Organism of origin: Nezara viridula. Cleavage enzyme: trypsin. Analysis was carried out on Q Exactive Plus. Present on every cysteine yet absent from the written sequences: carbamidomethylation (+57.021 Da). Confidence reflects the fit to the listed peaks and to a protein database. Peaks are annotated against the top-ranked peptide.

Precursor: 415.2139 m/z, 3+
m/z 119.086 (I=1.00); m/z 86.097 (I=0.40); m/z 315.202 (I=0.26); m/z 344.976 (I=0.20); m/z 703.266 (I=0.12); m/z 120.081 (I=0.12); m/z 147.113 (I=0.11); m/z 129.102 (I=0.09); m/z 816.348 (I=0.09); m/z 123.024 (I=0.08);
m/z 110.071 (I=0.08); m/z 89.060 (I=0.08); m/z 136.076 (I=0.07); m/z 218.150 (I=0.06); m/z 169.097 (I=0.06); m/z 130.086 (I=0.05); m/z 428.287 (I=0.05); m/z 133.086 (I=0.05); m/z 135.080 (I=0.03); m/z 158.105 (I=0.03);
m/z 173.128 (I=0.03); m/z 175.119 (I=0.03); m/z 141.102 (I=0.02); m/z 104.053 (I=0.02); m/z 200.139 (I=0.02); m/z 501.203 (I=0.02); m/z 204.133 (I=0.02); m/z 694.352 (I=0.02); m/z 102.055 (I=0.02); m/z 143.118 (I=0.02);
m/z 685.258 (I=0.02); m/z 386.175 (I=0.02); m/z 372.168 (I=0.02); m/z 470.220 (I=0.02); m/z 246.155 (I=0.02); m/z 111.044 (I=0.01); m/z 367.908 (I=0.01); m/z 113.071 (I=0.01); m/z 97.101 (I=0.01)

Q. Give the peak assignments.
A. y1 at 147.113, y2 at 218.150, y3 at 315.202, y3++ at 158.105, y4 at 428.287, b3 at 372.168, b4 at 501.203, b6 at 703.266, b7 at 816.348, y1-H2O at 129.102, y1-NH3 at 130.086, y2-H2O at 200.139, b6-H2O at 685.258, internal PA-CO at 141.102, internal PA at 169.097, immonium L/I at 86.097, immonium E at 102.055, immonium H at 110.071, immonium Y at 136.076

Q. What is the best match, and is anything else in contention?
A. AYHESDLLPAK, near certain, 99%

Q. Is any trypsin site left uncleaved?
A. No site was missed.

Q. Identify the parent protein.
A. Uncharacterized protein (NEZAVI_LOCUS11863, A0A9P0HK59), residues 48 to 58.

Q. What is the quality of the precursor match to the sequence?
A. m/z calculated: 415.2154. Resulting error: -3.7 ppm.